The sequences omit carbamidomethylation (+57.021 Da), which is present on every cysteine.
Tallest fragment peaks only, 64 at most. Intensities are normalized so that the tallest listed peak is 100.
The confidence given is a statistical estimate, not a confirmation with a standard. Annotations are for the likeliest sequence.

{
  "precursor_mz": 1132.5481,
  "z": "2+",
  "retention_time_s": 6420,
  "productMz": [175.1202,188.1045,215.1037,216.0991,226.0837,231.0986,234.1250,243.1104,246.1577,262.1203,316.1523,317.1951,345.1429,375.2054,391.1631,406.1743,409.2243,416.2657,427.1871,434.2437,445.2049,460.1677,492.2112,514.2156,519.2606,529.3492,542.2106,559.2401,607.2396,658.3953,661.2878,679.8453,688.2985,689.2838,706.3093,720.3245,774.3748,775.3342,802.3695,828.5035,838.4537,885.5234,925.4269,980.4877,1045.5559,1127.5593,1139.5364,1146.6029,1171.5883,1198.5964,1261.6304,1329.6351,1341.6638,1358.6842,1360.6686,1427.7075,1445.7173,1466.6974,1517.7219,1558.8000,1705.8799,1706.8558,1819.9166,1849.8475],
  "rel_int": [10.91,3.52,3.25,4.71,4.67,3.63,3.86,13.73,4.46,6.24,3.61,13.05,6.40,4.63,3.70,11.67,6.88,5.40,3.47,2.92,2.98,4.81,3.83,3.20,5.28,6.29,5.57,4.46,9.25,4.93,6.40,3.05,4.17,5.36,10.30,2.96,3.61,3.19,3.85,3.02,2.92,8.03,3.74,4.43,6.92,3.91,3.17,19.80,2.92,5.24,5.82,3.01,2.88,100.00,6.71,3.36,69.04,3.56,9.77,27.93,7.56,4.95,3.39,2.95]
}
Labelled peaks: y1 +R (175.1202), y2 +A (246.1577), y3 +A (317.1951), y4 +V (416.2657), y5 +L (529.3492), y6 +E (658.3953), y8 +GI (828.5035), y9 +G (885.5234), y10 +C (1045.5559), y11 +T (1146.6029), y12 +D (1261.6304), y13 +P (1358.6842), y13++ (679.8453), y14 +S (1445.7173), y15 +L (1558.8000), y16 +F (1705.8799), y17 +N (1819.9166), b2 +VD (215.1037), b3 +T (316.1523), b5 +EN (559.2401), b6 +F (706.3093), y13-NH3 (1341.6638), y14-H2O (1427.7075), b4-H2O (427.1871), b5-NH3 (542.2106), b6-H2O (688.2985), b6-NH3 (689.2838), b7-NH3 (802.3695), internal-TE (231.0986), internal-NF-CO (234.1250), internal-NF (262.1203), internal-TEN (345.1429), internal-NFL (375.2054), internal-ENF (391.1631), internal-DTEN (460.1677), internal-TENF (492.2112)
Likeliest peptide: VDTENFLSPDTCGGIELVAAR [0.99]
PTMs: only the fixed ones
Chemical formula: C96H154N26O35S
Monoisotopic mass: 2263.0791 Da
Matched intensity: 73%
Protein: V-type proton ATPase subunit E (732990, Q1HPS9)
Residues: 167-187
Observed mass: 2263.082 Da

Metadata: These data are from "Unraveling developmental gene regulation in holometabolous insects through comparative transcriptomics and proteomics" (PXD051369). This one is from Bombyx mori. Conditions of this sample: material: whole animal; time: egg, freshly laid (white); stage: egg. Peptides were generated by digestion with trypsin. Measured on Orbitrap Exploris 480 (HCD).